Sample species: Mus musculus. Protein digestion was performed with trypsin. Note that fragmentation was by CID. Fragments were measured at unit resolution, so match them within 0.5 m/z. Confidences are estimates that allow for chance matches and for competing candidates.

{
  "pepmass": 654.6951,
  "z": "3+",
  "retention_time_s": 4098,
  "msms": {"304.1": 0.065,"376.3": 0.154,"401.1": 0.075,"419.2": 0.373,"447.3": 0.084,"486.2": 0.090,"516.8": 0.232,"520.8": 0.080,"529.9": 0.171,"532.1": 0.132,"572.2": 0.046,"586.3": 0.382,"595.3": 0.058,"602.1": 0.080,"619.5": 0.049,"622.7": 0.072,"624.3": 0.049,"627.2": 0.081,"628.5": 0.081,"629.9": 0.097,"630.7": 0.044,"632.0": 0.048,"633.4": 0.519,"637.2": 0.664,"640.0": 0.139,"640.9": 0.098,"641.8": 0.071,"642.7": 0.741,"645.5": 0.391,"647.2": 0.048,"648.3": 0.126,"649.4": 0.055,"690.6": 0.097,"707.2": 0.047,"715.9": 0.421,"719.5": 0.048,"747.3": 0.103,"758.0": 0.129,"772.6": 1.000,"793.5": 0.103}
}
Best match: (tmt)-SNVVTASTSIQLLDER
Confidence in the match: fairly high
Next best: -
Elemental formula: C80[13C]4H145N22[15N]O30 | Monoisotopic mass: 1961.0632 Da | Bonds covered: 5 of 15
Fragment annotation:
- y2, 304.1
- y3, 419.2
- y4, 532.1
- y5, 645.5
- b10++, 595.3
- b12++, 715.9
- b13++, 772.6
- b8-H2O++, 486.2
- b10-H2O++, 586.3